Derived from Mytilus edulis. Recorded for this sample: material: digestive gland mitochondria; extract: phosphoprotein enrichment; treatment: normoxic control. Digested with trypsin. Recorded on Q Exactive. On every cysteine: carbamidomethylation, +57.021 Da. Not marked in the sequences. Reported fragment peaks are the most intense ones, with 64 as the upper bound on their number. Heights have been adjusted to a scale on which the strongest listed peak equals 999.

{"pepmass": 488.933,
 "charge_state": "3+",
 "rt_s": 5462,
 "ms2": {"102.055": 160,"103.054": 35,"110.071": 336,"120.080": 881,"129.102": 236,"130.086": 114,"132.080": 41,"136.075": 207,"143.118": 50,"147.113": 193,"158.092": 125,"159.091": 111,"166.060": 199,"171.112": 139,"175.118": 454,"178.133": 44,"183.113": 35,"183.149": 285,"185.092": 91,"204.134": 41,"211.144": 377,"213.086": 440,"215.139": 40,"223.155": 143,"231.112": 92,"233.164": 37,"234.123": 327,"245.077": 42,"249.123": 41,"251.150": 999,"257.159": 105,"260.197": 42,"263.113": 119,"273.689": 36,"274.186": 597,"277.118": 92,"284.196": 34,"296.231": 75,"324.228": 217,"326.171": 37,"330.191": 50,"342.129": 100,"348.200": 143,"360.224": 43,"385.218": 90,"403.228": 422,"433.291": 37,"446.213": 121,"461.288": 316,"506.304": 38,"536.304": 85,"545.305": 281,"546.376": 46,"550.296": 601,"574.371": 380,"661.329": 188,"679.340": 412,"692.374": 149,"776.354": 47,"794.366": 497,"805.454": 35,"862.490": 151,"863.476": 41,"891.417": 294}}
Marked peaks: {"y1": 175.118, "y2": 274.186, "y3": 403.228, "y4": 550.296, "y5": 679.340, "y6": 794.366, "y7": 891.417, "y7++": 446.213, "b2": 251.150, "b3": 348.200, "b4": 461.288, "b5": 574.371, "y1-NH3": 158.092, "y2-NH3": 257.159, "y3-H2O": 385.218, "y5-H2O": 661.329, "y6-H2O": 776.354, "b3-H2O": 330.191, "a2": 223.155, "a4": 433.291, "a5": 546.376, "int PL-CO": 183.149, "int PD-CO": 185.092, "int PL": 211.144, "int PD": 213.086, "int DE": 245.077, "int EF-CO": 249.123, "int EF": 277.118, "int PLL": 324.228, "int LPD": 326.171, "int PDE": 342.129, "int PLLPD": 536.304, "immonium E": 102.055, "immonium H": 110.071, "immonium F": 120.080}
Sequences that fit:
#1 LHPLLPDEFEVR (0.99)
Modifications: none
Matched intensity: 76%
Backbone bonds with an ion: 10 of 11
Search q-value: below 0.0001
Order not shown by the fragments: L1-H2